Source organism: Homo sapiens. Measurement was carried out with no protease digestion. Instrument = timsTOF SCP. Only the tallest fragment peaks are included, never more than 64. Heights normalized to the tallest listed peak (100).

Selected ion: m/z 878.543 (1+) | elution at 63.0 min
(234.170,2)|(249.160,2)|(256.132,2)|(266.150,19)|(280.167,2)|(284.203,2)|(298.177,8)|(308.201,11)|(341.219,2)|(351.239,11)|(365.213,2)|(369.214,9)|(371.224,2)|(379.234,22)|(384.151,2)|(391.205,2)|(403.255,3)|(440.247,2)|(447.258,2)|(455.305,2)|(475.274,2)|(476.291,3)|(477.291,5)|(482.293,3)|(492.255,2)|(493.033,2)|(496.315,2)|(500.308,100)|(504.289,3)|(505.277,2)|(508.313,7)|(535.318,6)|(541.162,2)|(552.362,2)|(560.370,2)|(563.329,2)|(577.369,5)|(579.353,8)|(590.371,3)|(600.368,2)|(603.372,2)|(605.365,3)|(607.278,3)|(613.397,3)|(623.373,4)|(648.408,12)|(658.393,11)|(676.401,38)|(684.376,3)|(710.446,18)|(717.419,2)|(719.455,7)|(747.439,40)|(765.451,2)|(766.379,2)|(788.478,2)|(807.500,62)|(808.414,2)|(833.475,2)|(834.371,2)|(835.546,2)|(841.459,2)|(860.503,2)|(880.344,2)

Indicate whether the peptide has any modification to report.
No modification to report.

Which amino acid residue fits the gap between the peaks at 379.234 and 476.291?
The observed gap, 97.057, agrees with the residue mass of proline (P), 97.053.

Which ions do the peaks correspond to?
266.15 is b3 | 280.17 is internal LPS-18 | 298.18 is internal LPS | 308.20 is internal PPL | 351.24 is a4 | 369.21 is internal PSLA | 379.23 is b4 | 403.26 is y4 | 476.29 is b5 | 482.29 is y5-18 | 500.31 is y5 | 508.31 is internal PLPSL | 579.35 is internal PLPSLA | 605.37 is internal PPLPSL | 613.40 is y6 | 648.41 is a7 | 658.39 is b7-18 | 676.40 is b7 | 710.45 is y7 | 719.46 is a8 | 747.44 is b8 | 807.50 is y8

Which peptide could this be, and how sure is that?
APPLPSLAL
Probability: 0.99

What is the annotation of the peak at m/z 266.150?
That peak, m/z 266.150, is b3: the first 3 residues (APP), charge 1+.

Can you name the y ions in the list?
y4, y5, y6, y7 and y8.

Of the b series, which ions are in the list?
b3, b4, b5, b7 and b8.

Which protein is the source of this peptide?
A-kinase anchor protein 1, mitochondrial (AKAP1, Q92667), residues 685 to 693.